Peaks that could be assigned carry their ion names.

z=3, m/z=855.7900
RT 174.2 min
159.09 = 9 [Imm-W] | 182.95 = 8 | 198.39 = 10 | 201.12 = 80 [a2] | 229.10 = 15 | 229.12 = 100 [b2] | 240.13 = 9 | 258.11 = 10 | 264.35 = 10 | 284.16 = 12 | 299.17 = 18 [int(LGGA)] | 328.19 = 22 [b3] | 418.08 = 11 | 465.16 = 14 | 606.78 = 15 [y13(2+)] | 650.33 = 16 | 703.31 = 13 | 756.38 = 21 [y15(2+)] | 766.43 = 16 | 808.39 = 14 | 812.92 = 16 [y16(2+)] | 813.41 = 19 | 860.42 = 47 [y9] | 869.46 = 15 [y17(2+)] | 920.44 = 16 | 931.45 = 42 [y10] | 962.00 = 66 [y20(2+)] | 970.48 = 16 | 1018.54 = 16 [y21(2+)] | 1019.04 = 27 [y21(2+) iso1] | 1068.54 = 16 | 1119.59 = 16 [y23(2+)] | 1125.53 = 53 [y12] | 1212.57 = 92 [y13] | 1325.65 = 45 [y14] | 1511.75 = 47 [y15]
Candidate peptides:
- DLVTTLGGALLWLSGHAGTQ(deam)AQGAAR [50%]
- DLVTTLGGALLWLSGHAGTQAQ(deam)GAAR [40%]
Observed mass: 2564.348 Da

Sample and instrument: Sampled organism(s): Homo sapiens. The study asks how vaccine adjuvants change the proteins secreted by human monocytes, and whether this response differs between donor groups. Monocytes were incubated with vehicle, Alum, MPLA (a TLR4 agonist) or R848 (a TLR7/8 agonist). The culture supernatants were then profiled by label-free LC-MS proteomics. Sample details: material: monocyte culture supernatant (secretome); method: SDS-PAGE in-gel digest, nanoLC-MS/MS Q Exactive HCD, label-free. The proteins had been digested by trypsin. The fragments were produced by HCD.